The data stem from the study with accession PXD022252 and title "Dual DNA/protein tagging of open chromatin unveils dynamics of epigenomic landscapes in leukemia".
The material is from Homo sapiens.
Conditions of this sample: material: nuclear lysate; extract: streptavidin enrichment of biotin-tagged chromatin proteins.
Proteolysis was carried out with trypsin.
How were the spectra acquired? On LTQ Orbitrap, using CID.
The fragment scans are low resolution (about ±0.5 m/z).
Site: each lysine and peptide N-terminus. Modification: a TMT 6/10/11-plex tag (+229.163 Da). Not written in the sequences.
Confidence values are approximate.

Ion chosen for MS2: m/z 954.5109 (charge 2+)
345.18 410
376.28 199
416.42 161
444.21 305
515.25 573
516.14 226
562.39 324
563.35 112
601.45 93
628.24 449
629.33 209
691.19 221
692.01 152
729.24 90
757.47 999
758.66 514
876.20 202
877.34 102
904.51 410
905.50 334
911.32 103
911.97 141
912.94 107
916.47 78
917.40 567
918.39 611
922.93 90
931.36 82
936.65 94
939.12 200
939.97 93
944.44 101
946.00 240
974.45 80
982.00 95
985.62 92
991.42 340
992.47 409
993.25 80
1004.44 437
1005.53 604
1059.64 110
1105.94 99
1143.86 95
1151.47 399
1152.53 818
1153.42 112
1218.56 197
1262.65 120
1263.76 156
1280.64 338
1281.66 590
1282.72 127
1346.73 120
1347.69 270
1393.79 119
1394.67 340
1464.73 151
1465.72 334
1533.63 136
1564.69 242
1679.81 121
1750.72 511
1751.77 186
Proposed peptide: DVAIEFSPEEWK
Reliability: high, 99%
Lower-ranked matches: none in contention
Precursor mass error: -0.5 ppm; Backbone bonds with an ion: 10 of 11; Measured neutral mass: 1907.007 Da; Residues whose order the peaks leave open: P8-E9
Peaks accounted for: 345.18 = b1, 376.28 = y1, 416.42 = a2, 444.21 = b2, 515.25 = b3, 516.14 = b3 M+1, 562.39 = y2, 563.35 = y2 M+1, 628.24 = b4, 629.33 = b4 M+1, 691.19 = y3, 729.24 = a5, 757.47 = b5, 758.66 = b5 M+1, 904.51 = b6, 917.40 = y5, 974.45 = b7-17, 991.42 = b7, 1004.44 = y6, 1151.47 = y7, 1262.65 = y8-18, 1280.64 = y8, 1346.73 = b10, 1393.79 = y9, 1464.73 = y10